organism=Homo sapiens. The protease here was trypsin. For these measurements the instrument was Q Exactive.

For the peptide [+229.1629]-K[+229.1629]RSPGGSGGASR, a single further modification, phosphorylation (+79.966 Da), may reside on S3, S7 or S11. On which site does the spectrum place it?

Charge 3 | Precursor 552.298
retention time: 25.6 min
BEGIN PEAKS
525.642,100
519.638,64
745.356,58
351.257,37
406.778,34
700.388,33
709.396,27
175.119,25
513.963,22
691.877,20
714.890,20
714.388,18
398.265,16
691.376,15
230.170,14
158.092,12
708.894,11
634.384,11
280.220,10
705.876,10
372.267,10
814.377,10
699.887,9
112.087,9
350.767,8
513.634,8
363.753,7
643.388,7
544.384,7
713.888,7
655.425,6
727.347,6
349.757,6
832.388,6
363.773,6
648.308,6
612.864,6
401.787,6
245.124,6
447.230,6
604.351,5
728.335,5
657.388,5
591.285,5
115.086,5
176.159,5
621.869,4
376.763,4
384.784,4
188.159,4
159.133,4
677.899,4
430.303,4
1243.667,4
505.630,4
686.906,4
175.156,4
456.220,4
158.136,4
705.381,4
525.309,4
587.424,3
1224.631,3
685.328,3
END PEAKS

ion(s): y7 at 591.285, y8 at 648.308 and y9 at 745.356 | fits: S3 | does not fit: S7. The ions y5 at 447.230, y8 at 648.308 and y9 at 745.356 fit S3 and not S11. The peptide is [+229.1629]-K[+229.1629]RS[+79.9663]PGGSGGASR, with the modification on S3.

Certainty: near certain
Fragment assignments:
175.119  y1
447.230  y5
591.285  y7
648.308  y8
745.356  y9
587.424  b1
372.267  b2^2
158.092  y1-17
245.124  y2-17
727.347  y9-18
728.335  y9-17
814.377  y10-98
363.753  b2-17^2
406.778  b3-98^2
612.864  b9-98^2
519.638  precursor-98^3
112.087  immonium R-17
230.170  whole tag